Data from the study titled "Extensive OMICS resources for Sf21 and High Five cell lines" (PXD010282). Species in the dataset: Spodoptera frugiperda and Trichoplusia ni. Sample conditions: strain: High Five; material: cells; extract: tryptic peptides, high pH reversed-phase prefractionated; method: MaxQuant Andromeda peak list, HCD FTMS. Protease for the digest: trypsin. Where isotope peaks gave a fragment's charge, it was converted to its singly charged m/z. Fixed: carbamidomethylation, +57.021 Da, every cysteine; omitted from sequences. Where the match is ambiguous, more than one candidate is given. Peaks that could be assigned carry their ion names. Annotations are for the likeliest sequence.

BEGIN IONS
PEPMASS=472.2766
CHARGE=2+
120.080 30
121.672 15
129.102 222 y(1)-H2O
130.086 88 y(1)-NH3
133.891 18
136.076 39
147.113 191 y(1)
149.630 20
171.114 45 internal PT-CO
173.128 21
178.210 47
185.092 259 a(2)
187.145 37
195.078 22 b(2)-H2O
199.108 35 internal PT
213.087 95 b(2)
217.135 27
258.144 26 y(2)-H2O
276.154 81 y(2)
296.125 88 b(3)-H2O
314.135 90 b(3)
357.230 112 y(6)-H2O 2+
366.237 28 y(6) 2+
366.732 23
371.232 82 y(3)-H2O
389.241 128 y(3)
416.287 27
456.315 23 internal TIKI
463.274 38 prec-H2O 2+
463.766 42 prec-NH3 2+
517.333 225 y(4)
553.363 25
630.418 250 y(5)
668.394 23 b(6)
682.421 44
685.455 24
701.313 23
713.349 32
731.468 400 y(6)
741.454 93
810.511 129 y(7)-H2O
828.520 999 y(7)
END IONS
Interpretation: DPTIKIEK
Conf.: 99%
Modifications: none
Formula: C42H74N10O14
Monoisotopic mass: 942.5386 Da
Precursor mass error: +0.1 ppm
Intensity explained: 87%
Backbone bonds with an ion: 7 of 7
Taxon: Trichoplusia ni
Observed mass: 942.539 Da
Order not shown by the fragments: none